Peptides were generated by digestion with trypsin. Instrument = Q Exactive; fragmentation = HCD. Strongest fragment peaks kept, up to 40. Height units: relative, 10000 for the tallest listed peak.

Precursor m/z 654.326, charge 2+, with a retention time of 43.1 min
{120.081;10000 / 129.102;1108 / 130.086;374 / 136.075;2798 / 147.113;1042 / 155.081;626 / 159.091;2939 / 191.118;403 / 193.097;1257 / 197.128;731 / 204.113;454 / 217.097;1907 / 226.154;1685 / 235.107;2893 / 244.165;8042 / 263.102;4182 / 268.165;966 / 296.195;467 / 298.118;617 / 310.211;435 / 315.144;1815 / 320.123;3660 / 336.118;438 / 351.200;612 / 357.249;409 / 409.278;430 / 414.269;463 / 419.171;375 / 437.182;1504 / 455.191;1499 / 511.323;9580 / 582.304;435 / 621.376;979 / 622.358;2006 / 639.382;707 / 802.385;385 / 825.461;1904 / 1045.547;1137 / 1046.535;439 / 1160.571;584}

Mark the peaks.
147.113: y1 +K
244.165: y2 +P
357.249: y3 +L
414.269: y4 +G
511.323: y5 +P
639.382: y6 +Q
825.461: y7 +W
1045.547: y9 +GY
1160.571: y10 +D
263.102: b2 +FD
320.123: b3 +G
129.102: y1-H2O
130.086: y1-NH3
226.154: y2-H2O
622.358: y6-NH3
235.107: a2
155.081: int(PG)
268.165: int(PGL)
315.144: int(WQ)
336.118: int(DGY)
120.081: imm(F)
136.075: imm(Y)
159.091: imm(W)

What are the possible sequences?
- FDGYWQPGLPK (0.99)

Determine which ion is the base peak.
The identity of the m/z 120.081 peak is imm(F): the immonium ion of phenylalanine.

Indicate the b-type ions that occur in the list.
b2 and b3.

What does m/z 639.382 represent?
The ion observed at m/z 639.382 is y6. It represents the last 6 residues (QPGLPK), charge 1+.